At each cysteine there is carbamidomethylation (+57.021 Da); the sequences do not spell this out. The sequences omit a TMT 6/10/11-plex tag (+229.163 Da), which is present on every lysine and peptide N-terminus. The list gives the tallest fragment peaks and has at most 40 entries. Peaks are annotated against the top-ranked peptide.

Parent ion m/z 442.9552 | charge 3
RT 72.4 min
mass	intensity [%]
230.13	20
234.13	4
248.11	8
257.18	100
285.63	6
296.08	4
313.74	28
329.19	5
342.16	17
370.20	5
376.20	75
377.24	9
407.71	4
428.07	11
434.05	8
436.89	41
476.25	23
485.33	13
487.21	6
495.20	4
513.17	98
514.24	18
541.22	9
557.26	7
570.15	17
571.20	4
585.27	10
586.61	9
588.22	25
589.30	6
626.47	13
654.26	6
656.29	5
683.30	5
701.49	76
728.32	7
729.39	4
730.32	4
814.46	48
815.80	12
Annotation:
- 376.20: y1 +K
- 513.17: y2 +H
- 257.18: y2^2
- 626.47: y3 +L
- 487.21: b3 +GTV
- 588.22: b4 +T
- 701.49: b5 +L
- 814.46: b6 +L
- 407.71: b6^2
- 476.25: b7^2 +H
- 495.20: y2-H2O
- 285.63: b4-H2O^2
- 683.30: b5-H2O
- 436.89: p-H2O^3
- 377.24: y1 isotope
- 514.24: y2 isotope
- 589.30: b4 isotope
Possible sequences:
- GTVTLLHK | 98%
Modified residues: only the fixed ones; Theoretical neutral mass: 1325.8437 Da; Matched intensity: 72%; Bonds covered: 5 of 7; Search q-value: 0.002; Precursor neutral mass: 1325.844 Da

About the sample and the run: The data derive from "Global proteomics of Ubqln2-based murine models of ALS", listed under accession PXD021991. Species listed for the study: Homo sapiens and Mus musculus. The study asks how loss or mutation of the proteasome shuttle UBQLN2, linked to familial ALS/FTD, changes the proteome of mouse neural tissue. This dataset is one TMT10-plex of hippocampus from Ubqln2 knockout and wild-type littermate male mice. It was split into 12 high-pH reversed-phase fractions, each analysed by SPS-MS3. Recorded for this sample: material: hippocampus; tmt channels: Ubqln2 knockout and wild type littermates mixed; method: TMT10-plex SPS-MS3, Orbitrap Fusion; fraction: 5. The proteins were cleaved with trypsin. Fragment ions were generated by CID. Fragment m/z values are accurate only to about 0.5.